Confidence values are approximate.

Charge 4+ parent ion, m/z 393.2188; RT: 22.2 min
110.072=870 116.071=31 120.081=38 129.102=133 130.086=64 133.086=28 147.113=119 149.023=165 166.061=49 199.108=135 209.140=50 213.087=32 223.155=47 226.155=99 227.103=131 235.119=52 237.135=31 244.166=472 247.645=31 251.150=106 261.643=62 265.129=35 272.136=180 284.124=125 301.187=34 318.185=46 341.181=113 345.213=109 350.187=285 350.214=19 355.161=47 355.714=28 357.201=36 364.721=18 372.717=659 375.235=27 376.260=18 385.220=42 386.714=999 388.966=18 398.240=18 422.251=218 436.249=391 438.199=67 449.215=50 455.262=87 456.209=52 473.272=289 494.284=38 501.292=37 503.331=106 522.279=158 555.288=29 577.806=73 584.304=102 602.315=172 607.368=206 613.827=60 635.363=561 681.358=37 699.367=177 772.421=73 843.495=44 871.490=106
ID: RDIHIHVPEGATPK
Confidence: 0.99
Runners-up: none
PTMs: none | Molecular formula: C69H112N22O20 | Mass error: +2.4 ppm | Cleavages seen: 12 of 13 | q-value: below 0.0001 | Source protein: Lon protease (lon, Q0KBK2) | Organism: Cupriavidus necator | Order taken from the database: R1-D2
Explained peaks:
110.072=870(imm(H)) 116.071=31(unknown) 120.081=38(unknown) 129.102=133(y1-H2O) 130.086=64(y1-NH3) 133.086=28(unknown) 147.113=119(y1) 149.023=165(unknown) 166.061=49(unknown) 199.108=135(TP internal) 209.140=50(HV-CO internal) 213.087=32(unknown) 223.155=47(IH-CO internal) 226.155=99(y2-H2O) 227.103=131(PE internal) 235.119=52(unknown) 237.135=31(HV internal) 244.166=472(y2) 247.645=31(unknown) 251.150=106(IH internal) 261.643=62(b4++) 265.129=35(unknown) 272.136=180(b2) 284.124=125(PEG internal) 301.187=34(unknown) 318.185=46(b5++) 341.181=113(y7-H2O++) 345.213=109(y3) 350.187=285(y7++) 350.214=19(unknown) 355.161=47(PEGA internal) 355.714=28(unknown) 357.201=36(unknown) 364.721=18(unknown) 372.717=659(unknown) 375.235=27(unknown) 376.260=18(unknown) 385.220=42(b3) 386.714=999(b6++) 388.966=18(unknown) 398.240=18(y4-H2O) 422.251=218(unknown) 436.249=391(b7++) 438.199=67(unknown) 449.215=50(unknown) 455.262=87(y5-H2O) 456.209=52(PEGAT internal) 473.272=289(y5) 494.284=38(a4) 501.292=37(IHIH internal) 503.331=106(unknown) 522.279=158(b4) 555.288=29(unknown) 577.806=73(b10++) 584.304=102(y6-H2O) 602.315=172(y6) 607.368=206(a5) 613.827=60(unknown) 635.363=561(b5) 681.358=37(y7-H2O) 699.367=177(y7) 772.421=73(b6) 843.495=44(a7) 871.490=106(b7)

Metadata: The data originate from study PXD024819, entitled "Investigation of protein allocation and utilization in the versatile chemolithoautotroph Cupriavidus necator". Organism(s): Cupriavidus necator H16. Conditions of this sample: strain: H16 (DSM 428); genome: GCA_000009285.2; material: whole cells; setting: chemostat steady state; medium: minimal medium, ammonium limitation (fructose carbon source); dilution rate: 0.20 per hour. Digestion protease: trypsin. Spectra were acquired by HCD fragmentation; the instrument was Q Exactive HF.